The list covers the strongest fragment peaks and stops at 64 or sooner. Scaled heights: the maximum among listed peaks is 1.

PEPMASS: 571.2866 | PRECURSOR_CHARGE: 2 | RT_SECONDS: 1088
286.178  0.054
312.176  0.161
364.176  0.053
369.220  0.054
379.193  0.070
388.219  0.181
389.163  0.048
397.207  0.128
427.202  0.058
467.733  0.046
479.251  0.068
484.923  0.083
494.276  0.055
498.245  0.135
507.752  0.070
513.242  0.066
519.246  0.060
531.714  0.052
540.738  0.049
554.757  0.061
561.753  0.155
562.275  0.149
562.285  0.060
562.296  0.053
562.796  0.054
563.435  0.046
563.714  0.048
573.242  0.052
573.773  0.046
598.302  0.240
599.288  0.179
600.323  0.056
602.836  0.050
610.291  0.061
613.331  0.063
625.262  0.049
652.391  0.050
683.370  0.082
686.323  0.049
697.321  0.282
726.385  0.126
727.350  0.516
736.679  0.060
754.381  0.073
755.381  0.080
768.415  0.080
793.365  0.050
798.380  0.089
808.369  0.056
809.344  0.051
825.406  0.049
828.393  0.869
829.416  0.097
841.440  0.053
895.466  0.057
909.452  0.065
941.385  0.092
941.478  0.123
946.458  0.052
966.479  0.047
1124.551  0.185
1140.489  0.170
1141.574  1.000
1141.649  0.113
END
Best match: EALTQTAN[+0.9840]HR
Estimated confidence: 90%
Modified residues: deamidation on N8 | Elemental formula: C46H76N16O18 | Theoretical neutral mass: 1140.5524 Da | Mass error: +5.5 ppm | Share of listed intensity explained: 32% | Bonds covered: 7 of 9 | Source protein: Elongation factor G (fusA, A0A3M7LG00) | Location: 496-505 | Measured neutral mass: 1140.559 Da | Stretches of unproven order: E1-A2, H9-R10
Fragment assignments: {"y2": 312.176, "y3": 427.202, "y4": 498.245, "y5": 599.288, "y6": 727.350, "y6^2+": 364.176, "y7": 828.393, "y8": 941.478, "b4-H2O": 397.207, "a3": 286.178, "precursor-H2O^2+": 562.275}

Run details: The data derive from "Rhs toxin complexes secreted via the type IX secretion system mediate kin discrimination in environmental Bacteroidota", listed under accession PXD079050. Organism(s): Chryseobacterium nematophagum. Cleaved with trypsin. The instrument was timsTOF HT.